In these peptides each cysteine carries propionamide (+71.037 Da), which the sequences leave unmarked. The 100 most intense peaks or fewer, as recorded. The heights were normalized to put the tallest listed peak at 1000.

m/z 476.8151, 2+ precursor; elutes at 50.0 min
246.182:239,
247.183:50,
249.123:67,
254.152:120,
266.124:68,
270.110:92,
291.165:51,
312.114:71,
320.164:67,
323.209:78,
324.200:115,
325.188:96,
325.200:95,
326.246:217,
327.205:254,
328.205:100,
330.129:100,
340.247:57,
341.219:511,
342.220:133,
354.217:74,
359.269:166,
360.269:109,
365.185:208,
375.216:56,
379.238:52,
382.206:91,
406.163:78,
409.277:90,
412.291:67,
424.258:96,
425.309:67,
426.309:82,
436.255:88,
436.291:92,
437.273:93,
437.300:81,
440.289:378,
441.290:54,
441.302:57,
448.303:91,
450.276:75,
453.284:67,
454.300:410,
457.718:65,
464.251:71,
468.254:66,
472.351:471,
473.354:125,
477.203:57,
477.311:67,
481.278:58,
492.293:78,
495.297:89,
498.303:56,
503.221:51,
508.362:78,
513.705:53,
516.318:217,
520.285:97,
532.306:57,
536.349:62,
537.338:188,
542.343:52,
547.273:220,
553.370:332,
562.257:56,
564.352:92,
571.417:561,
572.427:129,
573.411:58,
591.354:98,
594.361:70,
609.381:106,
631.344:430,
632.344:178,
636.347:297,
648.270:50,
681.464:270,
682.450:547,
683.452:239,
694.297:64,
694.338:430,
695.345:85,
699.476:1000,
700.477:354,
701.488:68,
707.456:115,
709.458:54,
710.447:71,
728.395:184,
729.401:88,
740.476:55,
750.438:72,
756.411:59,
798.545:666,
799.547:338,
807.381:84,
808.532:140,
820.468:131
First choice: GPVQVLIVK [confident]
Modified residues: none
Formula: C45H81N11O11
Calculated monoisotopic mass: 951.6117 Da
Explained intensity: 54%
Organism: Homo sapiens
Cleavage: one end was not made by the enzyme
Order taken from the database: V8-K9
Explained peaks:
y2	246.182
y2 iso1	247.183
b3	254.152
internal PVQ	325.188
internal VLI	326.246
internal VQV	327.205
internal VQV iso1	328.205
internal QVL	341.219
internal QVL iso1	342.220
a4	354.217
y3	359.269
b4-NH3	365.185
b4	382.206
internal PVQV	424.258
internal VQVL	440.289
internal VQVL iso1	441.290
y8 2+	448.303
a5	453.284
internal QVLI	454.300
b5-NH3	464.251
y4	472.351
y4 iso1	473.354
b5	481.278
internal PVQVL	537.338
y5	571.417
b6	594.361
y6-NH3	682.450
y6-NH3 iso1	683.452
y6	699.476
y6 iso1	700.477
b7	707.456
y7	798.545
y7 iso1	799.547

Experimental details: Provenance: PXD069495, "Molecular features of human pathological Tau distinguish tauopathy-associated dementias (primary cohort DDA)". Sampled organism(s): Homo sapiens. Experimental condition: material: cerebral cortex; clinical group: Alzheimer disease; extract: sarkosyl-insoluble fraction. Digestion was done with trypsin. For these measurements the instrument was timsTOF Pro.